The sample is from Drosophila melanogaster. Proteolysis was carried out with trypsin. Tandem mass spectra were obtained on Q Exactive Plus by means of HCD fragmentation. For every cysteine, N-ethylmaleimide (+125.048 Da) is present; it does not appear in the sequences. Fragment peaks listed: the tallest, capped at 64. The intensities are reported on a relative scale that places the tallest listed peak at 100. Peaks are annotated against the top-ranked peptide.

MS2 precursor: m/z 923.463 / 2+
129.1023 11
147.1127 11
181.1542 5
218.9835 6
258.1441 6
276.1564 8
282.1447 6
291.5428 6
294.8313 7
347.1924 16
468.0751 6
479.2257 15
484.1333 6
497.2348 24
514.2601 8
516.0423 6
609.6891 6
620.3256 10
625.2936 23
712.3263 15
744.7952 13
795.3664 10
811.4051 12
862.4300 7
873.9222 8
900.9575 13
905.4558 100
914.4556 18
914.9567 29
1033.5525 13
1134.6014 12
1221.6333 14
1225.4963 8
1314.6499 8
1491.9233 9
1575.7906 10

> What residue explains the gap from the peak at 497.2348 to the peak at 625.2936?
Gap 128.0588: glutamine (Q), residue mass 128.0586.

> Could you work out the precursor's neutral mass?
1844.911 Da, the result of (m/z minus 1.00728) times 2.

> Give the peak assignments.
  147.1127 y1
  276.1564 y2
  347.1924 y3
  620.3256 y6
  905.4558 y9
  1033.5525 y10
  1134.6014 y11
  1221.6333 y12
  811.4051 y16^2
  282.1447 b3
  497.2348 b5
  625.2936 b6
  712.3263 b7
  129.1023 y1-H2O
  258.1441 y2-H2O
  479.2257 b5-H2O
  795.3664 b8-H2O
  914.4556 p-H2O^2
  914.9567 p-NH3^2

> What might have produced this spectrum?
[Gln->pyro-Glu]-QLGSQQSTKPSTSSVAEK
Confidence: confident, 99%

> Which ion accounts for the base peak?
The signal at m/z 905.4558 corresponds to y9, namely the last 9 residues (PSTSSVAEK), charge 1+.